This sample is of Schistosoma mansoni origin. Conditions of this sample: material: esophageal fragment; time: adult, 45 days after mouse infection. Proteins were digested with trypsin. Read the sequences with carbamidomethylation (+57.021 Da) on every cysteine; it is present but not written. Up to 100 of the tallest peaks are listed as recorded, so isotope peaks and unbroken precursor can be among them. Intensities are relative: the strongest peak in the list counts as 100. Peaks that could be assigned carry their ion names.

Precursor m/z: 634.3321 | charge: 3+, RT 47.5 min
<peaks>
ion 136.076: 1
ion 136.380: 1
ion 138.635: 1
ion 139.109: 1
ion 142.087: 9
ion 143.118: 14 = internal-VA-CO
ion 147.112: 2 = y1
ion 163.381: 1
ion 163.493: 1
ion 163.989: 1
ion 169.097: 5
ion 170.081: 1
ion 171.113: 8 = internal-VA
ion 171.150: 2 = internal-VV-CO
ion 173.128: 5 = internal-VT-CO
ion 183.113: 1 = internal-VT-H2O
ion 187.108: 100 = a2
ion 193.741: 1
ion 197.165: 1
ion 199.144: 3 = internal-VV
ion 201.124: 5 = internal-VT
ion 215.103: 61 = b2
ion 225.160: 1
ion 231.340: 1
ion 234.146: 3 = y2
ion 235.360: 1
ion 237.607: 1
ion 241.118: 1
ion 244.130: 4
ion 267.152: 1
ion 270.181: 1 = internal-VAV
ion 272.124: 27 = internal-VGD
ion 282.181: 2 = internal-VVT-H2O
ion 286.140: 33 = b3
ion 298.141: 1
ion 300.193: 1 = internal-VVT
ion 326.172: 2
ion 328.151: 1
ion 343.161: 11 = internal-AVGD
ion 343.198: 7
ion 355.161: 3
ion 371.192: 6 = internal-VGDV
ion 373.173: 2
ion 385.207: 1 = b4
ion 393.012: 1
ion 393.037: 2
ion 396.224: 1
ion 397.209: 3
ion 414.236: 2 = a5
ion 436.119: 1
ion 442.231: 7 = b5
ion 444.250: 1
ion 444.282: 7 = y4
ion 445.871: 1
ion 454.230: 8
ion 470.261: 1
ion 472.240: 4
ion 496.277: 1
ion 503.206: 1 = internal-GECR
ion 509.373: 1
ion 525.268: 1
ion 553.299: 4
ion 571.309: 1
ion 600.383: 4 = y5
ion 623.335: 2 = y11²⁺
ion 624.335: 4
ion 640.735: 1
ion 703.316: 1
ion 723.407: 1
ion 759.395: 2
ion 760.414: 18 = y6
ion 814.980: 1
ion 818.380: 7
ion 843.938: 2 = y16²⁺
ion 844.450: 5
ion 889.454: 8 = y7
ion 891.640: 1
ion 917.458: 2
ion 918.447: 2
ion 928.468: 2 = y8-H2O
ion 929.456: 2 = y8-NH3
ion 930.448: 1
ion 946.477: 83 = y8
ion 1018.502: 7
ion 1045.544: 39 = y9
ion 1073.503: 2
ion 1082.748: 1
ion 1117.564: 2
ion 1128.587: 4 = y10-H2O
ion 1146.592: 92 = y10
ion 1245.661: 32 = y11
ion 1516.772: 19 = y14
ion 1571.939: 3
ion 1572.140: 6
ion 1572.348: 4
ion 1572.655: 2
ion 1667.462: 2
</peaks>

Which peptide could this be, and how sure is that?
DVAVGDVVTVGECRPLSK [firm, 99%]

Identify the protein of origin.
Small ribosomal subunit protein uS17 (G4VDH7), residues 105 to 122.